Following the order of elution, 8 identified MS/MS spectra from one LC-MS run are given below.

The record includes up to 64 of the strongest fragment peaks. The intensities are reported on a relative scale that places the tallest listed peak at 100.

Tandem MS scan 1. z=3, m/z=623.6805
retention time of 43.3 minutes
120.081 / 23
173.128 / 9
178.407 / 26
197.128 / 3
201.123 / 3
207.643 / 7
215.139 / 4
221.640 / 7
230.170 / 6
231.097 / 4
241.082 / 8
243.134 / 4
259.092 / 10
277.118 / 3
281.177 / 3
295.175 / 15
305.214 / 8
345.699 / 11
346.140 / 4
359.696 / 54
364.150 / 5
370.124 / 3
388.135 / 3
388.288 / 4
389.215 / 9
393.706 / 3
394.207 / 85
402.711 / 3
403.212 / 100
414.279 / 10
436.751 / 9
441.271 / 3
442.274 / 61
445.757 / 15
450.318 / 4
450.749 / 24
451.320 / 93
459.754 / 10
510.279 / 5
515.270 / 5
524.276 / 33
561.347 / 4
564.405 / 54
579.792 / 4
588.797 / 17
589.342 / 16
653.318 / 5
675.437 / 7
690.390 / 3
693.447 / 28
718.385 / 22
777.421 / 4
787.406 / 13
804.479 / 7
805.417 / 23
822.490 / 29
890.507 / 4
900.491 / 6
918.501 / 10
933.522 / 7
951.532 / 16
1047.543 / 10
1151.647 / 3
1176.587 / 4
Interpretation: [TMTpro]-HFESLEEELK[TMTpro] (confidence 0.99)
Mods: a TMTpro tag on the N-terminus and a TMTpro tag on K10; Cleavages seen: 9 of 9
Peaks accounted for: 120.081 is imm. F | 173.128 is internal SL-CO | 201.123 is internal SL | 215.139 is internal LE-CO | 221.640 is b(1)++ | 231.097 is internal EE-CO | 241.082 is internal EE-H2O | 243.134 is internal LE | 259.092 is internal EE | 277.118 is internal FE | 295.175 is b(2)++ | 305.214 is intact tag | 346.140 is internal FES-H2O | 359.696 is b(3)++ | 364.150 is internal FES | 370.124 is internal EEE-H2O | 388.135 is internal EEE | 394.207 is b(4)-H2O++ | 403.212 is b(4)++ | 414.279 is a(1)+ | 442.274 is b(1)+ | 450.749 is b(5)-H2O++ | 451.320 is y(1)+ | 459.754 is b(5)++ | 515.270 is b(6)-H2O++ | 524.276 is b(6)++ | 561.347 is a(2)+ | 564.405 is y(2)+ | 579.792 is b(7)-H2O++ | 588.797 is b(7)++ | 589.342 is b(2)+ | 653.318 is b(8)++ | 675.437 is y(3)-H2O+ | 690.390 is a(3)+ | 693.447 is y(3)+ | 718.385 is b(3)+ | 777.421 is a(4)+ | 787.406 is b(4)-H2O+ | 804.479 is y(4)-H2O+ | 805.417 is b(4)+ | 822.490 is y(4)+ | 890.507 is a(5)+ | 900.491 is b(5)-H2O+ | 918.501 is b(5)+ | 933.522 is y(5)-H2O+ | 951.532 is y(5)+ | 1047.543 is b(6)+ | 1151.647 is y(7)+ | 1176.587 is b(7)+

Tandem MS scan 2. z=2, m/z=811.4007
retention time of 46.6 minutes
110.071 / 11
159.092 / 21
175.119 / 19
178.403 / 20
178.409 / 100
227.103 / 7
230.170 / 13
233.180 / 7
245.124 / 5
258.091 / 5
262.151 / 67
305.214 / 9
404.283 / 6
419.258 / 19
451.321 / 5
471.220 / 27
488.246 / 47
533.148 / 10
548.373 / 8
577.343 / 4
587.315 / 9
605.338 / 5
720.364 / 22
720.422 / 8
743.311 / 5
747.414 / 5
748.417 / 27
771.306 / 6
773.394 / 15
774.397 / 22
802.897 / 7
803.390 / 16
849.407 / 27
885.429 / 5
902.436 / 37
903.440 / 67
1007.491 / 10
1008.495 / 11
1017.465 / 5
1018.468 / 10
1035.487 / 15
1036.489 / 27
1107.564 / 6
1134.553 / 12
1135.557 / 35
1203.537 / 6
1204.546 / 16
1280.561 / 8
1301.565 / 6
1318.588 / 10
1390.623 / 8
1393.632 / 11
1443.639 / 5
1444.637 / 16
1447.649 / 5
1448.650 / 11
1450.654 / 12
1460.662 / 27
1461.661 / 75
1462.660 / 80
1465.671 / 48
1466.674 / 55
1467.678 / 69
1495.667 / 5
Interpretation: [TMTpro]-NWDEWVPESR (confidence 0.99)
Mods: a TMTpro tag on the N-terminus; Cleavages seen: 8 of 9
Peaks accounted for: 159.092 is imm. W | 175.119 is y(1)+ | 245.124 is y(2)-NH3+ | 262.151 is y(2)+ | 305.214 is intact tag | 419.258 is b(1)+ | 471.220 is y(4)-NH3+ | 488.246 is y(4)+ | 577.343 is a(2)+ | 587.315 is y(5)+ | 605.338 is b(2)+ | 720.364 is b(3)+ | 773.394 is y(6)+ | 849.407 is b(4)+ | 902.436 is y(7)+ | 1007.491 is a(5)+ | 1008.495 is a(5)+ iso1 | 1017.465 is y(8)+ | 1018.468 is b(5)-NH3+ | 1035.487 is b(5)+ | 1134.553 is b(6)+ | 1203.537 is y(9)+

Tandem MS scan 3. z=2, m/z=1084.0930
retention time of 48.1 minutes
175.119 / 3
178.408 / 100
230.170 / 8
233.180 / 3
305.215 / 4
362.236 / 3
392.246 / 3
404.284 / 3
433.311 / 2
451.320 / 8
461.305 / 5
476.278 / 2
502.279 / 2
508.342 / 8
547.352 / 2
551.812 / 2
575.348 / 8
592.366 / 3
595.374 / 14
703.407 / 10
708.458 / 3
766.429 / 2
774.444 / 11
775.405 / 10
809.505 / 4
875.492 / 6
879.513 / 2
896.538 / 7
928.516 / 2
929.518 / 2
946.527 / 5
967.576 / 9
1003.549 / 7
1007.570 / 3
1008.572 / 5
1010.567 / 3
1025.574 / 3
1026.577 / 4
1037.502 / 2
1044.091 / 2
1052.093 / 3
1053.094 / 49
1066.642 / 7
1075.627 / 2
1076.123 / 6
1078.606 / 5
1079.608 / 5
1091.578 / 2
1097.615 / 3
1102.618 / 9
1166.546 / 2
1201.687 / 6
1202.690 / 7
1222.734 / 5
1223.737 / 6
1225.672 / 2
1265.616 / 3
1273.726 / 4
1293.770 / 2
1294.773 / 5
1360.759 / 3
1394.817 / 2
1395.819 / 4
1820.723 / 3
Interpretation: [TMTpro]-SLSSSLQAPVVSTVGM[Oxidation]QR (confidence 0.90)
Mods: a TMTpro tag on the N-terminus and oxidation on M16; Cleavages seen: 7 of 17
Peaks accounted for: 175.119 is y(1)+ | 305.215 is intact tag | 392.246 is b(1)+ | 592.366 is b(3)+ | 766.429 is b(5)+ | 879.513 is b(6)+ | 928.516 is y(9)-CH4SO+ | 929.518 is y(9)-CH4SO+ iso1 | 1007.570 is b(7)+ | 1025.574 is y(10)-CH4SO+ | 1052.093 is precursor-CH4SO++ | 1078.606 is b(8)+ | 1079.608 is b(8)+ iso1
Likely co-fragmented peptide: [TMTpro]-GVNQATAGVVASTISGK[TMTpro], 2+, precursor 1084.63. Ions: 451.320 is y(1)+ | 461.305 is b(2)+ | 508.342 is y(2)+ | 575.348 is b(3)+ | 595.374 is y(3)+ | 703.407 is b(4)+ | 708.458 is y(4)+ | 774.444 is b(5)+ | 809.505 is y(5)+ | 875.492 is b(6)+ | 896.538 is y(6)+ | 946.527 is b(7)+ | 967.576 is y(7)+ | 1003.549 is b(8)+ | 1066.642 is y(8)+ | 1102.618 is b(9)+ | 1201.687 is b(10)+ | 1222.734 is y(10)+ | 1293.770 is y(11)+ | 1394.817 is y(12)+

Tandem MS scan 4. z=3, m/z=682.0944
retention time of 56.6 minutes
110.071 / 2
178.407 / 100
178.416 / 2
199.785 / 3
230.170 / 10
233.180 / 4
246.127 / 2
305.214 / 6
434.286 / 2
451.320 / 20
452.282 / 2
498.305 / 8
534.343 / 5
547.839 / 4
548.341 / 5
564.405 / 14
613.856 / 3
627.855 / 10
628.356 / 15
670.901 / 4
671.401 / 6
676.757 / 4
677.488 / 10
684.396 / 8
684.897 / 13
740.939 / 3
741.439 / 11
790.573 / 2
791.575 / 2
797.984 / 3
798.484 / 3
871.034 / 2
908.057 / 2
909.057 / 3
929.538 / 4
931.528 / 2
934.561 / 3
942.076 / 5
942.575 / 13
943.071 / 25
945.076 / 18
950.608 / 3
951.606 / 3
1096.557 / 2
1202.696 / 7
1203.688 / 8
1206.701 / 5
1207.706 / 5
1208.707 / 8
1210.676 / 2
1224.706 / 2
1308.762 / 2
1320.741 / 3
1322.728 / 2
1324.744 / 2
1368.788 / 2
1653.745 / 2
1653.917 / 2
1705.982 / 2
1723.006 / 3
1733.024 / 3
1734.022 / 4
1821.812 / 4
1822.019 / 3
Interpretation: [TMTpro]-K[TMTpro]EEVC[Carbamidomethyl]LLLK[TMTpro] (confidence 0.99)
Mods: a TMTpro tag on the N-terminus, a TMTpro tag on K1, carbamidomethylation on C5 and a TMTpro tag on K9; Cleavages seen: 6 of 8
Peaks accounted for: 305.214 is intact tag | 451.320 is y(1)+ | 498.305 is b(3)++ | 547.839 is b(4)++ | 548.341 is b(4)++ iso1 | 564.405 is y(2)+ | 627.855 is b(5)++ | 628.356 is b(5)++ iso1 | 677.488 is y(3)+ | 684.396 is b(6)++ | 684.897 is b(6)++ iso1 | 740.939 is b(7)++ | 790.573 is y(4)+ | 950.608 is y(5)+ | 951.606 is y(5)+ iso1

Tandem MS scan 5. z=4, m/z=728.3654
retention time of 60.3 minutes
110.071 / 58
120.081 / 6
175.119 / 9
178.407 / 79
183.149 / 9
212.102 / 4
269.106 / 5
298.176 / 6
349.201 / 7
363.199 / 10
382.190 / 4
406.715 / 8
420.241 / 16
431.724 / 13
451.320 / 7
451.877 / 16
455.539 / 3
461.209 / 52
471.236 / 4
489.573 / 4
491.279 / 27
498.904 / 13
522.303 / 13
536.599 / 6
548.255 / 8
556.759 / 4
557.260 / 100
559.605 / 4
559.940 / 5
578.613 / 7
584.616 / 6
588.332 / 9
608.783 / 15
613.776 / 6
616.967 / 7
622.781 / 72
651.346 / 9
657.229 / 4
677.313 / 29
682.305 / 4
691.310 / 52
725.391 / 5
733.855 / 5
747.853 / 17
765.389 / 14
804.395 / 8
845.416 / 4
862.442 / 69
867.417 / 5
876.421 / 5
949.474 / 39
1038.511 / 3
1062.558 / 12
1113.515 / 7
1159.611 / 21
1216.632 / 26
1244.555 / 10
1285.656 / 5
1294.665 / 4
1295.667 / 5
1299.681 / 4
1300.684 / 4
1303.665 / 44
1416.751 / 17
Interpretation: [TMTpro]-DAPHSEGDMHLLSGPLSPNESFLR (confidence 0.99)
Mods: a TMTpro tag on the N-terminus; Cleavages seen: 20 of 23
Peaks accounted for: 110.071 is imm. H | 120.081 is imm. F | 175.119 is y(1)+ | 212.102 is internal PN | 269.106 is internal MH | 298.176 is internal PLS | 363.199 is b(4)++ | 382.190 is internal MHL | 406.715 is b(5)++ | 420.241 is b(1)+ | 431.724 is y(7)++ | 461.209 is b(10)+++ | 471.236 is b(6)++ | 491.279 is b(2)+ | 498.904 is b(11)+++ | 522.303 is y(4)+ | 536.599 is b(12)+++ | 548.255 is b(8)-H2O++ | 557.260 is b(8)++ | 584.616 is b(14)+++ | 588.332 is b(3)+ | 613.776 is b(9)-H2O++ | 616.967 is b(15)+++ | 622.781 is b(9)++ | 651.346 is y(5)+ | 682.305 is b(10)-H2O++ | 691.310 is b(10)++ | 725.391 is b(4)+ | 747.853 is b(11)++ | 765.389 is y(6)+ | 804.395 is b(12)++ | 845.416 is y(7)-NH3+ | 862.442 is y(7)+ | 867.417 is b(14)-H2O++ | 876.421 is b(14)++ | 949.474 is y(8)+ | 1062.558 is y(9)+ | 1113.515 is b(8)+ | 1159.611 is y(10)+ | 1216.632 is y(11)+ | 1244.555 is b(9)+ | 1285.656 is y(12)-H2O+ | 1303.665 is y(12)+ | 1416.751 is y(13)+

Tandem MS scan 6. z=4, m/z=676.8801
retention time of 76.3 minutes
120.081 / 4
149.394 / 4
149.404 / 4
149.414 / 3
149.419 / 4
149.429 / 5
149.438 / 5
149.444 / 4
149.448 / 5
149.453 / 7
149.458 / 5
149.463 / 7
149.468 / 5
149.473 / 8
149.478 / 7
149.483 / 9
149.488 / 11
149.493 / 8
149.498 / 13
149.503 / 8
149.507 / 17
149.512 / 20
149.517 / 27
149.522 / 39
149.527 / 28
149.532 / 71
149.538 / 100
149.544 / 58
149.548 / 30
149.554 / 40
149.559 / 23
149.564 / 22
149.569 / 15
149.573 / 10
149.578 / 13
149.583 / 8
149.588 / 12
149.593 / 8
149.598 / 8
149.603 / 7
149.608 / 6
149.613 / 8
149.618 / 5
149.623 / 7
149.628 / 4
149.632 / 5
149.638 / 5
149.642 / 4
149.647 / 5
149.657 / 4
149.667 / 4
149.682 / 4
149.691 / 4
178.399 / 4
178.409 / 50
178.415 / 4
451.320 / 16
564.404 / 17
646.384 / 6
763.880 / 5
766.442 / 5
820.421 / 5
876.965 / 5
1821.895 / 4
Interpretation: [TMTpro]-NLNLNDESQHGLLM[Oxidation]QLLK[TMTpro] (confidence 0.90)
Mods: a TMTpro tag on the N-terminus, oxidation on M14 and a TMTpro tag on K18; Cleavages seen: 6 of 17
Peaks accounted for: 451.320 is y(1)+ | 564.404 is y(2)+ | 646.384 is b(3)+ | 763.880 is b(11)++ | 820.421 is b(12)++ | 876.965 is b(13)++

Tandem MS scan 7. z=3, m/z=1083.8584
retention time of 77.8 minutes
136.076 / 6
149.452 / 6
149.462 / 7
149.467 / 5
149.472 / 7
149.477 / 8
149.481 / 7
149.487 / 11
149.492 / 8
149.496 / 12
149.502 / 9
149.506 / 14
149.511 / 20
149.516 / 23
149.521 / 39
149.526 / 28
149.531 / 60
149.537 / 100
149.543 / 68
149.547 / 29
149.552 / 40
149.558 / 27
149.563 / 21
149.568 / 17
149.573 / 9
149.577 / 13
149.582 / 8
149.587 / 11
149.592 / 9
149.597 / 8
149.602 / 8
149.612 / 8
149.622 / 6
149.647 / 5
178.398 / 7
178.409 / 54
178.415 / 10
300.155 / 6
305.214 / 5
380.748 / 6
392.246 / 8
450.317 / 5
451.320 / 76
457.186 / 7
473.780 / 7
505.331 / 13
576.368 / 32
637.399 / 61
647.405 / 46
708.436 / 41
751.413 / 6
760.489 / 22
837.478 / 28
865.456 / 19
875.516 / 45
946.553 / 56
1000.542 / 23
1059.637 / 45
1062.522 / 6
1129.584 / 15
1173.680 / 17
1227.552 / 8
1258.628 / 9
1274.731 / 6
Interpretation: [TMTpro]-SLAALDALNTDDENDEEEYEAWK[TMTpro] (confidence 0.99)
Mods: a TMTpro tag on the N-terminus and a TMTpro tag on K23; Cleavages seen: 17 of 22
Peaks accounted for: 136.076 is imm. Y | 300.155 is internal ALD | 305.214 is intact tag | 392.246 is b(1)+ | 451.320 is y(1)+ | 505.331 is b(2)+ | 576.368 is b(3)+ | 637.399 is y(2)+ | 647.405 is b(4)+ | 708.436 is y(3)+ | 760.489 is b(5)+ | 837.478 is y(4)+ | 875.516 is b(6)+ | 946.553 is b(7)+ | 1000.542 is y(5)+ | 1059.637 is b(8)+ | 1129.584 is y(6)+ | 1173.680 is b(9)+ | 1258.628 is y(7)+ | 1274.731 is b(10)+

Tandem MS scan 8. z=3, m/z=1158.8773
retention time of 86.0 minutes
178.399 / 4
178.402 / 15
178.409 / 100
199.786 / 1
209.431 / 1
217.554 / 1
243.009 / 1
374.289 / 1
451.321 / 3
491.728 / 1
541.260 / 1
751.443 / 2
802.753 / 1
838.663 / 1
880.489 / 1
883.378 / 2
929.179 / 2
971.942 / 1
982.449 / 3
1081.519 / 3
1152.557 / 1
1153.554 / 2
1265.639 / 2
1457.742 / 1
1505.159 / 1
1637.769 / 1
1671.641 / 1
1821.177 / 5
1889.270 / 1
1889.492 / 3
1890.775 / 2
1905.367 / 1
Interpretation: [TMTpro]-SSDEC[Carbamidomethyl]VVALC[Carbamidomethyl]DQWYLDYGEENWK[TMTpro] (confidence 0.90)
Mods: a TMTpro tag on the N-terminus, carbamidomethylation on C5, carbamidomethylation on C10 and a TMTpro tag on K23; Cleavages seen: 8 of 22
Peaks accounted for: 451.321 is y(1)+ | 751.443 is y(3)+ | 880.489 is y(4)+ | 883.378 is b(5)+ | 982.449 is b(6)+ | 1081.519 is b(7)+ | 1152.557 is b(8)+ | 1153.554 is b(8)+ iso1 | 1265.639 is b(9)+

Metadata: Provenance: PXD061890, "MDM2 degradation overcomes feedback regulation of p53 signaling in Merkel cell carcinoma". Sample source (organism): Homo sapiens. The protease used was trypsin. Precursors were fragmented using HCD; instrument: Orbitrap Fusion Lumos.